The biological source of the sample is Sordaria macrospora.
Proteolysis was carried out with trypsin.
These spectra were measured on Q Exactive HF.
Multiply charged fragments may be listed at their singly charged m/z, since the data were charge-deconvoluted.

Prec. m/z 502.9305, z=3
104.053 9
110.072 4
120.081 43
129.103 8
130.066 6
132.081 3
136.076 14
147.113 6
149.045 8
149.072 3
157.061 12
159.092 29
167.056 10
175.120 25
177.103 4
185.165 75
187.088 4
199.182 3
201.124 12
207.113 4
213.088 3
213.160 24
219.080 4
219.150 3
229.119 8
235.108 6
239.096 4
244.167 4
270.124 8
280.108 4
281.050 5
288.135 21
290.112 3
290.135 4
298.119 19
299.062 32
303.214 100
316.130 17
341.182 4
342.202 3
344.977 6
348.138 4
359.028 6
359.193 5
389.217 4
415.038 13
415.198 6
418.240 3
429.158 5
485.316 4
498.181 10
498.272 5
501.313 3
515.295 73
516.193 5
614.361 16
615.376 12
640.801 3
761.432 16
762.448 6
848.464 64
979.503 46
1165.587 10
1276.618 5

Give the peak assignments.
| m/z | ion |
|---|---|
| 175.120 | y1 +R |
| 303.214 | y2 +K |
| 418.240 | y3 +D |
| 515.295 | y4 +P |
| 614.361 | y5 +V |
| 761.432 | y6 +F |
| 848.464 | y7 +S |
| 979.503 | y8 +M |
| 1165.587 | y9 +W |
| 213.160 | b2 +IV |
| 342.202 | b3 +E |
| 498.272 | y4-NH3 |
| 1276.618 | y10-H2O |
| 185.165 | a2 |
| 201.124 | int. VE-CO |
| 207.113 | int. SF-CO |
| 213.088 | int. PD |
| 219.080 | int. MS |
| 229.119 | int. VE |
| 235.108 | int. SF |
| 288.135 | int. EW-CO |
| 298.119 | int. EW-H2O |
| 316.130 | int. EW |
| 341.182 | int. PDK |
| 415.198 | int. VEW |
| 104.053 | immonium M |
| 120.081 | immonium F |
| 159.092 | immonium W |

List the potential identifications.
IVEWMSFVPDKR (0.99)

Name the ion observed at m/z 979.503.
Peak at m/z 979.503, assigned y8: the last 8 residues (MSFVPDKR), charge 1+.